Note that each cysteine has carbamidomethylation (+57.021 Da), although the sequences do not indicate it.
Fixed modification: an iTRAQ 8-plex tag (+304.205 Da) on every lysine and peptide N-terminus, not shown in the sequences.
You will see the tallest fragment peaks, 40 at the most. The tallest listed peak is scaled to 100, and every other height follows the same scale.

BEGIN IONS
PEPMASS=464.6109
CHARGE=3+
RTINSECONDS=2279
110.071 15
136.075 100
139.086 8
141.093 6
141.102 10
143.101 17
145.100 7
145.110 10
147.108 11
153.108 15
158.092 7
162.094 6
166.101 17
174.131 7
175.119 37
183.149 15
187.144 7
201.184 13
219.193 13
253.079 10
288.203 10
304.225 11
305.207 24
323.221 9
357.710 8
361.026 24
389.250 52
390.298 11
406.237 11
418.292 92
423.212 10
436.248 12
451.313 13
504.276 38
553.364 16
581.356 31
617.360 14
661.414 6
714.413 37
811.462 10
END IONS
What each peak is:
175.119	y1
288.203	y2
389.250	y3
504.276	y4
617.360	y5
714.413	y6
357.710	y6 2+
811.462	y7
406.237	y7 2+
418.292	b1
581.356	b2
158.092	y1-NH3
390.298	a1
553.364	a2
136.075	imm Y
Best hit: LYPPLN(+0.98)TIR
Match confidence: very high
Not ruled out: none
Modified residues: deamidation on N6; Molecular formula: C58[13C]7H106N15[15N]O17; Precursor mass error: -1.3 ppm; Cleavages seen: 8 of 8; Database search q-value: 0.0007

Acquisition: The peptides come from proteins digested with trypsin. Instrument: Q Exactive.